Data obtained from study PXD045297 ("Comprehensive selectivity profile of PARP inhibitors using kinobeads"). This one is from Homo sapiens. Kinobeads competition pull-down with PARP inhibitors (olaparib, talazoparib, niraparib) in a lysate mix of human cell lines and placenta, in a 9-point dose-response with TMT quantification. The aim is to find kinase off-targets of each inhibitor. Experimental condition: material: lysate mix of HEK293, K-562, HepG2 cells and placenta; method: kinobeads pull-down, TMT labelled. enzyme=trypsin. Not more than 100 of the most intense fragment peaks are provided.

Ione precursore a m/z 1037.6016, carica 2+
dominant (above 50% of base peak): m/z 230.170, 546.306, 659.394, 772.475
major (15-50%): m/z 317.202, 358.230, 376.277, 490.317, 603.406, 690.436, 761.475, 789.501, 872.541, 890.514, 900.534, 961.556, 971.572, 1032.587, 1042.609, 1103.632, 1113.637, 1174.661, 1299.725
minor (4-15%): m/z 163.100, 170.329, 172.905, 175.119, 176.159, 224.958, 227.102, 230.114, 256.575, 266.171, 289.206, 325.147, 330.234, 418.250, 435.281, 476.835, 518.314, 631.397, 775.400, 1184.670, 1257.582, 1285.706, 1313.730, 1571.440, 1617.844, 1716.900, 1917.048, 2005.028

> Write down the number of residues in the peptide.
16 residues in total.

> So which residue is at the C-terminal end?
K, that is, lysine.

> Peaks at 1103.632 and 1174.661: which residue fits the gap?
Delta = 71.029; match: alanine (A) (residue mass 71.037).

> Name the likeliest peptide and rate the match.
(+229.16)-STQLLQAAAAEASLNK(+229.16)
ID confidence: very high, 99%
Competing matches: none

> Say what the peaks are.
376.277 (y1) | 490.317 (y2) | 603.406 (y3) | 690.436 (y4) | 761.475 (y5) | 890.514 (y6) | 961.556 (y7) | 1032.587 (y8) | 1103.632 (y9) | 1174.661 (y10) | 317.202 (b1) | 418.250 (b2) | 546.306 (b3) | 659.394 (b4) | 772.475 (b5) | 900.534 (b6) | 971.572 (b7) | 1042.609 (b8) | 1113.637 (b9) | 1184.670 (b10) | 1313.730 (b11) | 1285.706 (y11-NH3) | 289.206 (a1) | 518.314 (a3) | 631.397 (a4) | 872.541 (a6) | 230.114 (TQ internal) | 230.170 (cleaved tag)

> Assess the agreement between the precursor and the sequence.
Using the theoretical m/z of 1037.5991, one obtains an error of +2.4 ppm.